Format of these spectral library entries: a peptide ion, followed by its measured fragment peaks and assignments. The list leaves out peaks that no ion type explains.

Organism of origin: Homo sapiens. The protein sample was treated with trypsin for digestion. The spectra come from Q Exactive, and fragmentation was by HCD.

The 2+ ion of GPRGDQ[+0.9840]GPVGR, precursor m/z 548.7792
112.087 18 imm. R-NH3
127.087 100 a2
129.102 44 internal VG-CO
155.082 78 b2
157.098 10 internal VG
158.093 16 y1-NH3
175.119 41 y1
197.129 17 internal PV
215.114 15 y2-NH3
232.141 11 y2
242.114 22 b5 2+
311.182 6 b3
411.242 5 y4-NH3
471.744 10 y9 2+
483.230 33 b5
485.285 35 y5
539.777 12 precursor-H2O 2+
540.266 16 precursor-NH3 2+
612.273 17 b6
614.322 34 y6
669.292 25 b7
786.377 24 y8
837.415 13 a9
865.419 6 b9
922.435 6 b10
P(correct): 99%

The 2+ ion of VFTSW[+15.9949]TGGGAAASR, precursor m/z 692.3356
115.087 5 internal AA-CO
120.081 96 imm. F
143.082 5 internal AA
158.093 5 y1-NH3
171.076 32 internal TS-H2O
175.119 35 y1
189.087 4 internal TS
219.149 100 a2
221.128 8 internal FT-CO
231.113 8 internal FT-H2O
245.124 5 y2-NH3
247.144 57 b2
249.124 10 internal FT
262.151 10 y2
290.114 4 internal SW[+15.9949]
330.181 10 b3-H2O
333.188 8 y3
348.192 11 b3
404.229 10 y4
466.219 15 y10-H2O 2+
475.266 8 y5
532.283 11 y6
589.305 21 y7
646.325 82 y8
729.365 4 y9-H2O
747.373 86 y9
931.437 19 y10-H2O
949.447 22 y10
1036.479 22 y11
1137.531 16 y12
P(correct): 90%